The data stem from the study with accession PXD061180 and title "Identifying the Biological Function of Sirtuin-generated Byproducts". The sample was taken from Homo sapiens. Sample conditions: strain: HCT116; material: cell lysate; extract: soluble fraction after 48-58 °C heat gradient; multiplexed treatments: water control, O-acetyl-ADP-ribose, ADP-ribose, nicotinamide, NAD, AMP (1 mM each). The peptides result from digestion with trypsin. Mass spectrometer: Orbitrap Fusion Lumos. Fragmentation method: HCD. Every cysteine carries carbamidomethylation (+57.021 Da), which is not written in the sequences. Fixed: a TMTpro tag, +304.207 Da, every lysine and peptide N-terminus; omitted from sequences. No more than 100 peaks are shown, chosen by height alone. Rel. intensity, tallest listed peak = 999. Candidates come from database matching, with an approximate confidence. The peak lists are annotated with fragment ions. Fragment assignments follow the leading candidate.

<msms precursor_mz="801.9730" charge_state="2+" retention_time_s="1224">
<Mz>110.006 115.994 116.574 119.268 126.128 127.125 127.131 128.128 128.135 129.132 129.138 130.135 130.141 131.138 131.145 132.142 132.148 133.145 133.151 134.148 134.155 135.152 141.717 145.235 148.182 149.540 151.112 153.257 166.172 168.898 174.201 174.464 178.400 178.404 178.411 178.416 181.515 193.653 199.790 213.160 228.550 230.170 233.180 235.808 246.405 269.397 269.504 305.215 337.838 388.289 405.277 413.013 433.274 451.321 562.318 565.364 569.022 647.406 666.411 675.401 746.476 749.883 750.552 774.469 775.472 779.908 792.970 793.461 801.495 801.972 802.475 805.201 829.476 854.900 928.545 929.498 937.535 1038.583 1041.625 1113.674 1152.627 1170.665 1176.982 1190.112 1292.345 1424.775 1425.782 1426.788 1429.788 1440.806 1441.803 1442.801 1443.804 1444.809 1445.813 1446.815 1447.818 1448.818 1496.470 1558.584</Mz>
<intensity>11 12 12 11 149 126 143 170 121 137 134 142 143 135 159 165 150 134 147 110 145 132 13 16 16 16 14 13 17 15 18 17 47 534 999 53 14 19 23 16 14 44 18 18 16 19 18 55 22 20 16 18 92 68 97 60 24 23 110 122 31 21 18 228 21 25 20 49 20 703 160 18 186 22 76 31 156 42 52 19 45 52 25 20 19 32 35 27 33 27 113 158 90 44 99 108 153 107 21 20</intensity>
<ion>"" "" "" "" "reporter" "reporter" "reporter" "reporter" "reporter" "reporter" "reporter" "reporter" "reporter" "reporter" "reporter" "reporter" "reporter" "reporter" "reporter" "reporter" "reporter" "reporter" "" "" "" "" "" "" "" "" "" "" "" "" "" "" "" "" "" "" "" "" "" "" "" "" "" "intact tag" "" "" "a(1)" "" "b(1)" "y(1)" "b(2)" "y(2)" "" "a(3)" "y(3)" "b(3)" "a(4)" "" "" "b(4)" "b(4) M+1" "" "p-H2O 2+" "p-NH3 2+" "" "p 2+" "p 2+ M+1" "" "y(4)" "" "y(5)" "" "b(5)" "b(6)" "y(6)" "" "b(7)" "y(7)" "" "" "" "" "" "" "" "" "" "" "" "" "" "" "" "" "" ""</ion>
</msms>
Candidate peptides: {"QELVYTNK": "very strong, 99%"}
Modifications: only the fixed ones; Elemental formula: C60[13C]14H121N13[15N]4O21; Monoisotopic mass: 1601.9274 Da; Matched intensity: 59%; Cleavages seen: 7 of 7; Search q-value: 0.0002; Protein match: Optineurin (OPTN, Q96CV9); Organism: Homo sapiens; Precursor neutral mass: 1601.931 Da